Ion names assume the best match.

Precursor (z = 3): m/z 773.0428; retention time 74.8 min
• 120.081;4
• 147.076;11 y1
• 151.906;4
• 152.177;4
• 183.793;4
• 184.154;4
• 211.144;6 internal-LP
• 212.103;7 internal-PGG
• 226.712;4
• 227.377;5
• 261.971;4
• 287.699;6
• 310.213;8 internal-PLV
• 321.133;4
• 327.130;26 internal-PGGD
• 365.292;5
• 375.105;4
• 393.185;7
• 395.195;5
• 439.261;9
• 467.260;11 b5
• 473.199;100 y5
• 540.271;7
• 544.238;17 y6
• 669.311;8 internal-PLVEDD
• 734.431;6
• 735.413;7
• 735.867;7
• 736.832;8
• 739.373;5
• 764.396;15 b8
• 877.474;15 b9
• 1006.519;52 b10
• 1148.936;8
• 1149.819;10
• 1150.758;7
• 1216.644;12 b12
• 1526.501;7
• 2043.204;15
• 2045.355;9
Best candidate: APQGLPEAIEPLVEDDVAPGGDQ
Assignment confidence: 90%
Mods: none
Molecular formula: C100H157N25O38
Error: -2.4 ppm
Organism: Homo sapiens
Neutral mass: 2316.107 Da
Order not fixed by the main ion series: A1-L5, P6-A8, P11-L12, V13-V17, P19-D22

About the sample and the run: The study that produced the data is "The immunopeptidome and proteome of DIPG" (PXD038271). Sample species: Homo sapiens. Sample details: strain: SU-DIPG35; material: cultured cells; health: diffuse intrinsic pontine glioma; medium: tumor stem medium; extract: HLA-A2 peptide pull-down (BB7.2); method: Q Exactive Plus, nanoLC-MS/MS DDA. Take into account that no protease digestion was applied to these peptides.